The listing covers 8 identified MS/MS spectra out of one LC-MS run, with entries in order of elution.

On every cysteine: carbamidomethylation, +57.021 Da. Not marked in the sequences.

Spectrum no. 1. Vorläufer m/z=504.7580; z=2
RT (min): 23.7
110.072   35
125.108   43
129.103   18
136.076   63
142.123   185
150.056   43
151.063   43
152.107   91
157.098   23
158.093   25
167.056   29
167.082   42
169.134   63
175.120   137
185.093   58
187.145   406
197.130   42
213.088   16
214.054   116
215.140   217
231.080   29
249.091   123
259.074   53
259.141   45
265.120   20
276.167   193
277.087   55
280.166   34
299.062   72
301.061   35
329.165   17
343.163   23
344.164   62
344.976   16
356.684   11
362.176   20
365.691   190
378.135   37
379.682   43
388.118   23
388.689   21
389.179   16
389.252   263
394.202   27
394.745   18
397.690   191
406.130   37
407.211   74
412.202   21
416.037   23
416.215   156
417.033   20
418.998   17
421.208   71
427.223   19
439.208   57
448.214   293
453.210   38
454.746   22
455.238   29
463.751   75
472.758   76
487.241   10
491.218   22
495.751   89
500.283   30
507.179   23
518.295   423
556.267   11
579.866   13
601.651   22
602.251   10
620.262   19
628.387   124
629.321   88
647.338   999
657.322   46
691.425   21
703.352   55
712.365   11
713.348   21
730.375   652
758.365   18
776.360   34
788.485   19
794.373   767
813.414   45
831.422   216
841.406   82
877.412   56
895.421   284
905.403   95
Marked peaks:
175.120,y1 +R
276.167,y2 +T
389.252,y3 +I
518.295,y4 +E
647.338,y5 +E
794.373,y6 +M[Oxidation]
397.690,y6²⁺
895.421,y7 +T
448.214,y7²⁺
215.140,b2 +LT
362.176,b3 +M[Oxidation]
491.218,b4 +E
620.262,b5 +E
158.093,y1-NH3
259.141,y2-NH3
500.283,y4-H2O
629.321,y5-H2O
730.375,y6-CH4SO
776.360,y6-H2O
365.691,y6-CH4SO²⁺
388.689,y6-H2O²⁺
389.179,y6-NH3²⁺
831.422,y7-CH4SO
877.412,y7-H2O
416.215,y7-CH4SO²⁺
439.208,y7-H2O²⁺
197.130,b2-H2O
344.164,b3-H2O
427.223,b4-CH4SO
556.267,b5-CH4SO
602.251,b5-H2O
187.145,a2
472.758,precursor-CH4SO²⁺
495.751,precursor-H2O²⁺
231.080,int TM[Oxidation]-H2O
249.091,int TM[Oxidation]
259.074,int M[Oxidation]E-H2O
277.087,int M[Oxidation]E
378.135,int TM[Oxidation]E
388.118,int M[Oxidation]EE-H2O
406.130,int M[Oxidation]EE
507.179,int TM[Oxidation]EE
Potential peptides:
* LTM[Oxidation]EEITR (0.99)
Elemental formula: C41H73N11O16S
Calculated mass: 1007.4957 Da
Mass error: +5.6 ppm
Matched intensity: 75%
Bond coverage: 7 of 7

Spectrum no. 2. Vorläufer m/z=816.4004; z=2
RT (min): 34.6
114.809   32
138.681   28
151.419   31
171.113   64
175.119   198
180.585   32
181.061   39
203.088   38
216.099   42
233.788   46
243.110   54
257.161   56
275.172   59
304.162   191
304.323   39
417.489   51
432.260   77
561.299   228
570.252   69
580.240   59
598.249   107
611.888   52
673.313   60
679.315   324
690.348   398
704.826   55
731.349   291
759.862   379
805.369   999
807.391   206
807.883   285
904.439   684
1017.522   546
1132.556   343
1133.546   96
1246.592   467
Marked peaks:
175.119,y1 +R
304.162,y2 +E
432.260,y3 +K
561.299,y4 +E
690.348,y5 +E
805.369,y6 +D
904.439,y7 +V
1017.522,y8 +L
1132.556,y9 +D
1246.592,y10 +N
731.349,y12²⁺ +SQ
759.862,y13²⁺ +G
171.113,b2 +IG
673.313,y5-NH3
679.315,y11-NH3²⁺
598.249,b6-NH3
807.391,precursor-H2O²⁺
807.883,precursor-NH3²⁺
216.099,int SQ
243.110,int QN
Potential peptides:
* IGSQNDLVDEEKER (0.99)
Elemental formula: C66H110N20O28
Calculated mass: 1630.7798 Da
Mass error: +3.9 ppm
Matched intensity: 88%
Bond coverage: 12 of 13

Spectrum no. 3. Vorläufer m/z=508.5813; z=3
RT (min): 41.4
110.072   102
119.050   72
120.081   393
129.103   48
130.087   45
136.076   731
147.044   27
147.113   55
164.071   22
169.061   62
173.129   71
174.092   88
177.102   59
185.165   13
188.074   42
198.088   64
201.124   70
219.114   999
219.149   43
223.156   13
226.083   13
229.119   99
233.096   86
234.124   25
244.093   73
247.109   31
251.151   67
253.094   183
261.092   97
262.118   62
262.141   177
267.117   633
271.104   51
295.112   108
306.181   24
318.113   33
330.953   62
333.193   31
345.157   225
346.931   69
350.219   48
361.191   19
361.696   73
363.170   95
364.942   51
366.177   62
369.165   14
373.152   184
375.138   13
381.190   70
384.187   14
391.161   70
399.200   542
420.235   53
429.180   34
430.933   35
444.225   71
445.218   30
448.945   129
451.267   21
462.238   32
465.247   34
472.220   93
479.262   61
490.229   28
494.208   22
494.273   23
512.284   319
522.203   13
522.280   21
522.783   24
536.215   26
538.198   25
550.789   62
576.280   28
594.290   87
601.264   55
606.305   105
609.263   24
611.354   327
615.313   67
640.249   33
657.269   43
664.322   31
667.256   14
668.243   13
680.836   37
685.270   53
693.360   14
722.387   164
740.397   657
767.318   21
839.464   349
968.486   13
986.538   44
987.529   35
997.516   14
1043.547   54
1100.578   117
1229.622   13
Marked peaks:
147.113,y1 +K
262.141,y2 +D
399.200,y3 +H
512.284,y4 +I
611.354,y5 +V
306.181,y5²⁺
740.397,y6 +E
839.464,y7 +V
420.235,y7²⁺
986.538,y8 +F
1043.547,y9 +G
522.280,y9²⁺
1100.578,y10 +G
550.789,y10²⁺
1229.622,y11 +E
615.313,y11²⁺
680.836,y12²⁺ +M
295.112,b2 +YM
538.198,b5 +EGG
685.270,b6 +F
129.103,y1-H2O
130.087,y1-NH3
381.190,y3-H2O
494.273,y4-H2O
722.387,y6-H2O
361.696,y6-H2O²⁺
606.305,y11-H2O²⁺
667.256,b6-H2O
267.117,a2
657.269,a6
201.124,int VE-CO
223.156,int IH-CO
226.083,int EGG-H2O
229.119,int VE
233.096,int ME-CO
244.093,int EGG
251.151,int IH
253.094,int HD
261.092,int ME
262.118,int GGF
318.113,int MEG
350.219,int VIH
361.191,int GGFV
366.177,int IHD
391.161,int EGGF
465.247,int VIHD
479.262,int EVIH
110.072,H immonium
120.081,F immonium
136.076,Y immonium
522.783,y9²⁺ M+1
Potential peptides:
* YMEGGFVEVIHDK (0.99)
Elemental formula: C69H102N16O21S
Calculated mass: 1522.7126 Da
Mass error: +6.2 ppm
Matched intensity: 67%
Bond coverage: 12 of 12

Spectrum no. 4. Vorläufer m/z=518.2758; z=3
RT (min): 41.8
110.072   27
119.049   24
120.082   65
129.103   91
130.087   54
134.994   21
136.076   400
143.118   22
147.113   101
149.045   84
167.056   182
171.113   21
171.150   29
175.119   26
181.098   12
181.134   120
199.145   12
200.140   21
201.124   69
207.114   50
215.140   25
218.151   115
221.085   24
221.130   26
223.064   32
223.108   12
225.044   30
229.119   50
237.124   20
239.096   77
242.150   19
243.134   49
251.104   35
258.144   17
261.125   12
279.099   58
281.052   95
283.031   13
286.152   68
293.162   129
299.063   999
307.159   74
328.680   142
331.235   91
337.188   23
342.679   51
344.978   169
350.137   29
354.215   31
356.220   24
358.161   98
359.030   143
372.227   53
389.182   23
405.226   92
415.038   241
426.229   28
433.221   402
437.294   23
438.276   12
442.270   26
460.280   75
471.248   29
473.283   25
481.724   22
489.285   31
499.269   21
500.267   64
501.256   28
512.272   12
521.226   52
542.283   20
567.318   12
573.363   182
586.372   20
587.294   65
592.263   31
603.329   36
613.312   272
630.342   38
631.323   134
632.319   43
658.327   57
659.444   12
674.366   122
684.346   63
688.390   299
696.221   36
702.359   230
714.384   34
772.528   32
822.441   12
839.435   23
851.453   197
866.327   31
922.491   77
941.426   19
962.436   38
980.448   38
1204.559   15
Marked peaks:
147.113,y1 +K
218.151,y2 +A
331.235,y3 +I
460.280,y4 +E
573.363,y5 +L
688.390,y6 +D
851.453,y7 +Y
426.229,y7²⁺
922.491,y8 +A
512.272,y9²⁺ +T
286.152,b2 +RE
433.221,b3 +F
631.323,b5 +PT
702.359,b6 +A
980.448,b8 +YD
129.103,y1-H2O
130.087,y1-NH3
200.140,y2-H2O
201.124,y2-NH3
442.270,y4-H2O
613.312,b5-H2O
307.159,b5-H2O²⁺
684.346,b6-H2O
342.679,b6-H2O²⁺
962.436,b8-H2O
481.724,b8-H2O²⁺
1204.559,b10-H2O
405.226,a3
603.329,a5
674.366,a6
215.140,int LE-CO
229.119,int DL
243.134,int LE
251.104,int YD-CO
279.099,int YD
350.137,int AYD
356.220,int LEI
358.161,int DLE
471.248,int DLEI
521.226,int YDLE
120.082,F immonium
136.076,Y immonium
Potential peptides:
* REFPTAYDLEIAK (0.99)
Elemental formula: C71H109N17O22
Calculated mass: 1551.7933 Da
Mass error: +7.9 ppm
Matched intensity: 52%
Bond coverage: 11 of 12

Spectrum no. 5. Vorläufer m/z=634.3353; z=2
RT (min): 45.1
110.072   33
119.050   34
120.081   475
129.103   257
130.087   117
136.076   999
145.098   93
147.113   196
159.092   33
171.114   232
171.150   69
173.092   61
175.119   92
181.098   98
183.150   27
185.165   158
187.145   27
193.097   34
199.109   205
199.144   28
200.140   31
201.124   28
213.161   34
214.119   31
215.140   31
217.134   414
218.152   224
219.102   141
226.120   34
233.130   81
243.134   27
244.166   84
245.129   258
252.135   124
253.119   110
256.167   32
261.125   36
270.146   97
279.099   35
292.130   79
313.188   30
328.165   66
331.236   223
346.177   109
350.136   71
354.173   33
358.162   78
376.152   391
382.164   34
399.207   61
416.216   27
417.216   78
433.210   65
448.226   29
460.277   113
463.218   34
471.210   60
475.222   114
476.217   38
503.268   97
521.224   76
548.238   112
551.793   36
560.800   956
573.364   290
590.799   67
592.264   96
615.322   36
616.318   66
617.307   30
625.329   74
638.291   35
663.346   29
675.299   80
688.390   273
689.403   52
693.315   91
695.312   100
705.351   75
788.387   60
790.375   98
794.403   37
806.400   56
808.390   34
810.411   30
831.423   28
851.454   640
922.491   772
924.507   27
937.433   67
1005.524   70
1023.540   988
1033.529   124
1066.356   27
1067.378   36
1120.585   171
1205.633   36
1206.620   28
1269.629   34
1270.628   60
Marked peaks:
147.113,y1 +K
218.152,y2 +A
331.236,y3 +I
460.277,y4 +E
573.364,y5 +L
688.390,y6 +D
851.454,y7 +Y
922.491,y8 +A
1023.540,y9 +T
1120.585,y10 +P
560.800,y10²⁺
245.129,b2 +FP
346.177,b3 +T
417.216,b4 +A
695.312,b6 +YD
808.390,b7 +L
937.433,b8 +E
129.103,y1-H2O
130.087,y1-NH3
200.140,y2-H2O
201.124,y2-NH3
1005.524,y9-H2O
503.268,y9-H2O²⁺
551.793,y10-H2O²⁺
328.165,b3-H2O
399.207,b4-H2O
790.375,b7-H2O
217.134,a2
625.329,precursor-H2O²⁺
145.098,int TA-CO
171.114,int PT-CO
173.092,int TA
181.098,int PT-H2O
199.109,int PT
215.140,int LE-CO
243.134,int LE
252.135,int PTA-H2O
270.146,int PTA
279.099,int YD
350.136,int AYD
358.162,int DLE
433.210,int PTAY
463.218,int AYDL
521.224,int YDLE
548.238,int PTAYD
120.081,F immonium
136.076,Y immonium
Potential peptides:
* FPTAYDLEIAK (0.99)
Elemental formula: C60H90N12O18
Calculated mass: 1266.6496 Da
Mass error: +5.1 ppm
Matched intensity: 75%
Bond coverage: 10 of 10

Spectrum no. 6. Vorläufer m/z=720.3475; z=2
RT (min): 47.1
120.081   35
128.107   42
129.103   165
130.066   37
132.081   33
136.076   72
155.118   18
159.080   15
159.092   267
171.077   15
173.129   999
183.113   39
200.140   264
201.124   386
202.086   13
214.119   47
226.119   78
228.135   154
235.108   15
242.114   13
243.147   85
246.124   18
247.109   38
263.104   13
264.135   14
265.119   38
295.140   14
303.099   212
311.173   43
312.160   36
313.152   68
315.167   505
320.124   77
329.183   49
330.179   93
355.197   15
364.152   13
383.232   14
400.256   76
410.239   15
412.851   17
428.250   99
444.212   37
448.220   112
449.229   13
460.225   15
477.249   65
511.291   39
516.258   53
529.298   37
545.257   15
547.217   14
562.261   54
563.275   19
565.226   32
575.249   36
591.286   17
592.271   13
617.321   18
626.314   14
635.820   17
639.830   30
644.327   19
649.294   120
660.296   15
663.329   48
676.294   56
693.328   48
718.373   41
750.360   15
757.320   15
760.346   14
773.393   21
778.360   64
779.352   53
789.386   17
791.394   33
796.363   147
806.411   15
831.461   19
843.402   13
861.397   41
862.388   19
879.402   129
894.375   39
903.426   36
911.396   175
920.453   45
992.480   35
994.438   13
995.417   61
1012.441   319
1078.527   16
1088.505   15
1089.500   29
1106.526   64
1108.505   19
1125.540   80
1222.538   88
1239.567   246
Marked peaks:
320.124,y2 +WD
448.220,y3 +K
562.261,y4 +N
649.294,y5 +S
796.363,y6 +F
911.396,y7 +D
1012.441,y8 +T
1239.567,y10 +NL
201.124,b2 +TV
315.167,b3 +N
428.250,b4 +L
529.298,b5 +T
644.327,b6 +D
791.394,b7 +F
992.480,b9 +SN
778.360,y6-H2O
994.438,y8-H2O
995.417,y8-NH3
1108.505,y9-NH3
1222.538,y10-NH3
183.113,b2-H2O
410.239,b4-H2O
511.291,b5-H2O
626.314,b6-H2O
773.393,b7-H2O
861.397,b8-NH3
173.129,a2
400.256,a4
200.140,int NL-CO
214.119,int VN
228.135,int NL
235.108,int FS
243.147,int NK
263.104,int DF
311.173,int NLT-H2O
329.183,int NLT
330.179,int SNK
364.152,int TDF
444.212,int NLTD
477.249,int FSNK
516.258,int SNKW
120.081,F immonium
159.092,W immonium
Potential peptides:
* TVNLTDFSNKWD (0.99)
Elemental formula: C64H94N16O22
Calculated mass: 1438.6729 Da
Mass error: +5.3 ppm
Matched intensity: 71%
Bond coverage: 9 of 11

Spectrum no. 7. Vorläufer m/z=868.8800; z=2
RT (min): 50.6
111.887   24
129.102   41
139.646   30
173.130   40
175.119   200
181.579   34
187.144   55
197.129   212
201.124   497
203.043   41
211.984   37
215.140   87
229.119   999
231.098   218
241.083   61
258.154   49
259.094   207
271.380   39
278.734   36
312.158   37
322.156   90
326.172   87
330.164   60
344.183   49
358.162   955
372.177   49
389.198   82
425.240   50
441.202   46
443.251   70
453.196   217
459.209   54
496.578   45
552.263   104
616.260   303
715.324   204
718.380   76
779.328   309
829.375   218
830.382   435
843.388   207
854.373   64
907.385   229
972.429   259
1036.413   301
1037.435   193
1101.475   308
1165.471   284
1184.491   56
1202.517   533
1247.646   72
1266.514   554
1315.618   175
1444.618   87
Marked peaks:
175.119,y1 +R
322.156,y2 +M[Oxidation]
453.196,y3 +M
616.260,y4 +Y
779.328,y5 +Y
907.385,y6 +Q
1165.471,y8 +EE
1266.514,y9 +T
229.119,b2 +VE
358.162,b3 +E
830.382,b7
389.198,y3-CH4SO
552.263,y4-CH4SO
715.324,y5-CH4SO
843.388,y6-CH4SO
972.429,y7-CH4SO
1101.475,y8-CH4SO
1202.517,y9-CH4SO
201.124,a2
330.164,a3
187.144,int IT-CO
197.129,int IT-H2O
215.140,int IT
231.098,int TE
241.083,int EE-H2O
259.094,int EE
326.172,int EIT-H2O
344.183,int EIT
372.177,int EEI
Potential peptides:
* VEEITEEQYYMM[Oxidation]R (0.95)
Elemental formula: C74H113N17O27S2
Calculated mass: 1735.7433 Da
Mass error: +1.2 ppm
Matched intensity: 80%
Bond coverage: 10 of 12

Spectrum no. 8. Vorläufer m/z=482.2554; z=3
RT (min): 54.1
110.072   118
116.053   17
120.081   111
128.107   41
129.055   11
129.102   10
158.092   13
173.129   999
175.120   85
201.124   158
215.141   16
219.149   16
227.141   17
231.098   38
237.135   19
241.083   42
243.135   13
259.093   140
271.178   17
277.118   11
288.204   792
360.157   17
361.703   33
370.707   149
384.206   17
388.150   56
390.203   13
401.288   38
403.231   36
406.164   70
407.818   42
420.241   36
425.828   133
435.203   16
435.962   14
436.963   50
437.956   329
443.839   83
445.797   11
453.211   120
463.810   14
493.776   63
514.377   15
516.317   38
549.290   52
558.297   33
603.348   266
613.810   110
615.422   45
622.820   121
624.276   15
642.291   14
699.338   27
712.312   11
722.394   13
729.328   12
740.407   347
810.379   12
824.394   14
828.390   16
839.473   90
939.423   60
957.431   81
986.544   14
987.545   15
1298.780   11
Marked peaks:
175.120,y1 +R
288.204,y2 +L
403.231,y3 +D
516.317,y4 +L
603.348,y5 +S
740.407,y6 +H
370.707,y6²⁺
839.473,y7 +V
420.241,y7²⁺
986.544,y8 +F
493.776,y8²⁺
558.297,y9²⁺ +E
622.820,y10²⁺ +E
201.124,b2 +SL
158.092,y1-NH3
271.178,y2-NH3
722.394,y6-H2O
361.703,y6-H2O²⁺
549.290,y9-H2O²⁺
613.810,y10-H2O²⁺
824.394,b7-H2O
173.129,a2
215.141,int LE-CO
231.098,int EE-CO
237.135,int VH
241.083,int EE-H2O
243.135,int LE
259.093,int EE
277.118,int EF
384.206,int FVH
388.150,int EEF-H2O
406.164,int EEF
453.211,int HSLD
110.072,H immonium
120.081,F immonium
987.545,y8 M+1
Potential peptides:
* SLEEFVHSLDLR (0.99)
Elemental formula: C64H101N17O21
Calculated mass: 1443.7358 Da
Mass error: +5.9 ppm
Matched intensity: 78%
Bond coverage: 10 of 11

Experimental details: The sample comes from Homo sapiens. MS/MS fragmentation: HCD.